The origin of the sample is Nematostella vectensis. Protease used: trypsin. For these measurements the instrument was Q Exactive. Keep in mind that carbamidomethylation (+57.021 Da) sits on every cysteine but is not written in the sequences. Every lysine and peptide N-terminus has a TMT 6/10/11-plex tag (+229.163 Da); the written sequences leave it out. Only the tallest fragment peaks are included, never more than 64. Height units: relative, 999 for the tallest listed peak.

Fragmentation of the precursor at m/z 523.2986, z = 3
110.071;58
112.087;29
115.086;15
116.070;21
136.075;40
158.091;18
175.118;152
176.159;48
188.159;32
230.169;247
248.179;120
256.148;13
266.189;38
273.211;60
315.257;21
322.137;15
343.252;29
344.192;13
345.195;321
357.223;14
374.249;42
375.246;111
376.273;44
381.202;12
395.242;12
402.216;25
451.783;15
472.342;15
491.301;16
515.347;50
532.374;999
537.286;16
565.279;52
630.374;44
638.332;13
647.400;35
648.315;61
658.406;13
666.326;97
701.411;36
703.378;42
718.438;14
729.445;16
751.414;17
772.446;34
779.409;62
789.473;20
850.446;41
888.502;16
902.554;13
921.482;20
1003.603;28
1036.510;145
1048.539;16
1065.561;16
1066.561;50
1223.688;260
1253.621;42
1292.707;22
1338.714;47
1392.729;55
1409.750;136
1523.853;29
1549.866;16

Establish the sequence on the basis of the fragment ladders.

At charge 3+, a precursor m/z of 523.2986 gives a neutral mass of 1566.874 Da.

For the y series, read from the C-terminus and start from water plus a proton (19.018):
y1 175.118: +156.100 = R
y2 532.374: +357.256 = K(+229.16)
y3 647.400: +115.026 = D
y4 718.438: +71.038 = A
y5 789.473: +71.035 = A
y6 902.554: +113.081 = L/I
y7 1003.603: +101.049 = T
y9 1223.688: +220.085 = a gap that could be G + Y
How far from the last y ion to MH+? 344.19 = D with the terminal +229.16

b ladder (N-terminus first), start = proton (1.007):
b1 345.195: +344.188 = D with the terminal +229.16
b2 402.216: +57.021 = G
b3 565.279: +163.063 = Y
b4 666.326: +101.047 = T
b5 779.409: +113.083 = L/I
b6 850.446: +71.037 = A
b7 921.482: +71.036 = A
b8 1036.510: +115.028 = D
(MH+ - H2O) less the final b ion: 513.36 = a gap that could be K(+229.16) + R

DGYTLAADKR is the matched peptide, and its calculated mass is 1566.877 Da. Caveat: nothing in these steps tells L from I.

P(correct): 99%
Peak identities:
* 175.118 = y1
* 532.374 = y2
* 647.400 = y3
* 718.438 = y4
* 789.473 = y5
* 395.242 = y5++
* 902.554 = y6
* 451.783 = y6++
* 1003.603 = y7
* 1223.688 = y9
* 345.195 = b1
* 402.216 = b2
* 565.279 = b3
* 666.326 = b4
* 779.409 = b5
* 850.446 = b6
* 921.482 = b7
* 1036.510 = b8
* 158.091 = y1-NH3
* 515.347 = y2-NH3
* 630.374 = y3-NH3
* 701.411 = y4-NH3
* 772.446 = y5-NH3
* 648.315 = b4-H2O
* 537.286 = a3
* 638.332 = a4
* 751.414 = a5
* 322.137 = GYT internal
* 112.087 = immonium R-NH3
* 136.075 = immonium Y
* 230.169 = intact tag